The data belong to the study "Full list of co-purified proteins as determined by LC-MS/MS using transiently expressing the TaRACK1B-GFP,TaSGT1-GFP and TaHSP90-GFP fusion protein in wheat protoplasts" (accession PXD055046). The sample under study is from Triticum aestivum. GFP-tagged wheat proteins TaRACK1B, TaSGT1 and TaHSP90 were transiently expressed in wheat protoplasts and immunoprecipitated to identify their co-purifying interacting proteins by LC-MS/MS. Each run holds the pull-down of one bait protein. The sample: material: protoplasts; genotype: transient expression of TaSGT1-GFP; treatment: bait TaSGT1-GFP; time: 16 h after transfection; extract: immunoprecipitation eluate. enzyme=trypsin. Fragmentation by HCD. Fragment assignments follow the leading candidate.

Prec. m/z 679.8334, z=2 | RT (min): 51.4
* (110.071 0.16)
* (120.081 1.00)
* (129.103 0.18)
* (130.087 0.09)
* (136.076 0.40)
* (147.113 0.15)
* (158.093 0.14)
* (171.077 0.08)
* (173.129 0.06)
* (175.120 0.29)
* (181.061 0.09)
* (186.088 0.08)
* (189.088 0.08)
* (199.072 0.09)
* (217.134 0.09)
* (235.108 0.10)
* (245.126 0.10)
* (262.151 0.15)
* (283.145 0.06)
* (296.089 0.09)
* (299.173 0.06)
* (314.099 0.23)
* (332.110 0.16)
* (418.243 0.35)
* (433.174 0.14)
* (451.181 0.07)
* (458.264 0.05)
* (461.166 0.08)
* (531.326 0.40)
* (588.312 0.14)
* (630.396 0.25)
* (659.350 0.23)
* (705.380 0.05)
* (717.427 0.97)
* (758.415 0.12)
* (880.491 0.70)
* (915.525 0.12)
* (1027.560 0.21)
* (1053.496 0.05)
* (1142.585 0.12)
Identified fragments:
m/z 120.081: imm(F)
m/z 136.076: imm(Y)
m/z 158.093: y_1-NH3
m/z 175.120: y_1
m/z 189.088: a_2
m/z 199.072: b_2-H2O
m/z 245.126: y_2-NH3
m/z 262.151: y_2
m/z 314.099: b_3-H2O
m/z 332.110: b_3
m/z 418.243: y_4
m/z 461.166: b_4-H2O
m/z 531.326: y_5
m/z 630.396: y_6
m/z 717.427: y_7
m/z 880.491: y_8
m/z 1027.560: y_9
m/z 1142.585: y_10
Hits: {"ESDFYSVLGVSR": 0.99}
Share of listed intensity explained: 72%
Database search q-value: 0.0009
Cleavage: one end was not made by the enzyme